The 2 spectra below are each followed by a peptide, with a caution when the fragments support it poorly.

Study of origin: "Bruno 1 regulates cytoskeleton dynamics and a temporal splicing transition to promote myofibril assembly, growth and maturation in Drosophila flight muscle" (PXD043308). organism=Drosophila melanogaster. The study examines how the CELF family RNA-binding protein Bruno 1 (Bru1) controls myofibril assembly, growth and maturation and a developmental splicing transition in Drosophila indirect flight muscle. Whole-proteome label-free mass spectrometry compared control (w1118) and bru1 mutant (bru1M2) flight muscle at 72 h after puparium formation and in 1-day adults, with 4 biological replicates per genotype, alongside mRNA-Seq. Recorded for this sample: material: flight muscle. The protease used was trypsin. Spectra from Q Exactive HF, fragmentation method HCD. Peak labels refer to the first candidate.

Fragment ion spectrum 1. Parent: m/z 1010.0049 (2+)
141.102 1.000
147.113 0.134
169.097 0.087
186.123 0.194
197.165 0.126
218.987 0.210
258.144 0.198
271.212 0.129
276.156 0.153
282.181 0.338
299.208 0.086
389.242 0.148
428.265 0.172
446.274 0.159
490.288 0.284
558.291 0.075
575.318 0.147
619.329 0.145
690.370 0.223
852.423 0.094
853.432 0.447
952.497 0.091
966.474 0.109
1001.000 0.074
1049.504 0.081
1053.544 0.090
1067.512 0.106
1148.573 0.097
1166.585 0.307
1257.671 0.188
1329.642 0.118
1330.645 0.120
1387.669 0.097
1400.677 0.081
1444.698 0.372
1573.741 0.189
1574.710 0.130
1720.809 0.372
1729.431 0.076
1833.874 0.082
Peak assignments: y7 853.432 | y13 1444.698 | y15 1720.809 | b2-NH3 282.181 | b10 1166.585 | y4 490.288 | y6 690.370 | y2-H2O 258.144 | b1 186.123 | y14 1573.741 | b3-H2O 428.265 | b3 446.274 | y2 276.156 | y3 389.242 | b4 575.318 | y5 619.329 | y1 147.113 | a2 271.212 | y11 1330.645 | b11 1329.642 | b8 966.474 | b9 1067.512 | y12 1387.669 | b10-H2O 1148.573 | b7 852.423 | y8 952.497 | y9 1053.544 | b2 299.208 | y16 1833.874 | b12 1400.677 | b9-H2O 1049.504 | b4-NH3 558.291 | prec-H2O++ 1001.000
Putative peptide: [Carbamidomethyl]-KLFEGGYNTVYAETLEK [0.70]; else K[Carbamidomethyl]LFEGGYNTVYAETLEK [0.20]
These differ only in where the modification sits.
Taxon: Drosophila melanogaster

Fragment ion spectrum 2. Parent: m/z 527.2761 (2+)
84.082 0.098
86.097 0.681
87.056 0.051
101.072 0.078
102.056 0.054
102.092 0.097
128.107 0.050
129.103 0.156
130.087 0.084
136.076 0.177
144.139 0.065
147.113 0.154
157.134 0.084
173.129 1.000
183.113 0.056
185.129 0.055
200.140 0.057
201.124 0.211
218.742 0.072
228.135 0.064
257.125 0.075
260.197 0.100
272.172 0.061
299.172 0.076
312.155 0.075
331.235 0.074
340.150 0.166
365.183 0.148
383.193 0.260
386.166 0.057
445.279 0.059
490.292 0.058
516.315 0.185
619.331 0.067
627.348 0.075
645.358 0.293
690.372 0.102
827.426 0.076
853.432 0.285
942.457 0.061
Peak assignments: a2 173.129 | L/I immonium 86.097 | y7 853.432 | b2 201.124 | Y immonium 136.076 | y1-H2O 129.103 | y1 147.113 | y6 690.372 | K-NH3 immonium 84.082 | y1-NH3 130.087 | y5 619.331 | y4 490.292 | b2-H2O 183.113 | E immonium 102.056
Putative peptide: TVYAETLEK [0.98]
Chemical formula: C47H76N10O17
Intensity explained: 56%
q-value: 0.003
Taxon: Drosophila melanogaster